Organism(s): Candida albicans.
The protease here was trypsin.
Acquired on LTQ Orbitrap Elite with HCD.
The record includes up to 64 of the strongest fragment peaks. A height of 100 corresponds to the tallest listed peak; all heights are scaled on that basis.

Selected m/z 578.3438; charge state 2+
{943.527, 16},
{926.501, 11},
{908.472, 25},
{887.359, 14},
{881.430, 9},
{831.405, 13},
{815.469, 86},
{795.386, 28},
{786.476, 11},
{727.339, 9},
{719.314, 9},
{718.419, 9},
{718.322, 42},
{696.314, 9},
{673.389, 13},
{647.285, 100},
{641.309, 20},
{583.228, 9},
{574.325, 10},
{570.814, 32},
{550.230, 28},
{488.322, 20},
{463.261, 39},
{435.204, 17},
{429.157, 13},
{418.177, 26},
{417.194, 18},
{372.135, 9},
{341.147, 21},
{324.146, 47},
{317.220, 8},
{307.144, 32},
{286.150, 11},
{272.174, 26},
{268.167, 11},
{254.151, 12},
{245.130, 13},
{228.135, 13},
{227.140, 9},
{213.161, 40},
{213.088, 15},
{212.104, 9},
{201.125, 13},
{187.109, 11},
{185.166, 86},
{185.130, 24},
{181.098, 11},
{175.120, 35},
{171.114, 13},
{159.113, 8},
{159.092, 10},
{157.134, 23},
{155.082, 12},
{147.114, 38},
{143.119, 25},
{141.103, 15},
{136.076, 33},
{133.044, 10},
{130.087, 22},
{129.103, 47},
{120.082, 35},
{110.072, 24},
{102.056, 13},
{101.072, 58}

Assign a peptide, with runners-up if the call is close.
LVQPTESLLR
Estimated probability: 0.99
Next best: none in contention

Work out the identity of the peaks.
immonium Q: 101.072
immonium E: 102.056
y1: 175.120
a2: 185.166
b2: 213.161
y8-18(2+): 463.261
y4: 488.322
y6: 718.419
y7: 815.469
y8-17: 926.501
y8: 943.527